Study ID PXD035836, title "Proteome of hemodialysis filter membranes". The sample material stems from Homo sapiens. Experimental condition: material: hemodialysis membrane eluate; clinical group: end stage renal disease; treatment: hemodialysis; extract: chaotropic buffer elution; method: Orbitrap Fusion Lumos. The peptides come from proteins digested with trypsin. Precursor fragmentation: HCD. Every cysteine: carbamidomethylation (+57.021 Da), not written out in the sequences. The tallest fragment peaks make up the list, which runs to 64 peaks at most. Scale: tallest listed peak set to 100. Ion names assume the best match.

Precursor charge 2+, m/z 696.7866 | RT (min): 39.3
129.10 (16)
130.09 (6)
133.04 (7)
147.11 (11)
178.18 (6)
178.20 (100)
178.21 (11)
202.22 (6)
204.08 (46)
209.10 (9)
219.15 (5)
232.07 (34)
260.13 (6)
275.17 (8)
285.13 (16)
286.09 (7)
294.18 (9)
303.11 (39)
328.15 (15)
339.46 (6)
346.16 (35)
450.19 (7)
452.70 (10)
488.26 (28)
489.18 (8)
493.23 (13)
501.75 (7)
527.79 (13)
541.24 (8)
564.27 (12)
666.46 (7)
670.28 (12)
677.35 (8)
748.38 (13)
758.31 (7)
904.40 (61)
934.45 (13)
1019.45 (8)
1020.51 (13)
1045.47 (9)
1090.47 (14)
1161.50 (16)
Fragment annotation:
- 147.11: y1 +K
- 541.24: y4 +CYA
- 670.28: y5 +E
- 904.40: y7 +PH
- 452.70: y7^2
- 1090.47: y9 +AD
- 1161.50: y10 +A
- 232.07: b2 +CA
- 303.11: b3 +A
- 129.10: y1-H2O
- 130.09: y1-NH3
- 133.04: a1
- 204.08: a2
ID: CAAADPHECYAK [almost certain, 99%]
Modifications: only the fixed ones
Calculated mass: 1391.5598 Da
Precursor mass error: -0.8 ppm
Matched intensity: 41%
Cleavages seen: 6 of 11
Precursor neutral mass: 1391.559 Da
Peptide ends: one end was not made by the enzyme
Stretches of unproven order: C1-A2, A4-D5, P6-H7, C9-A11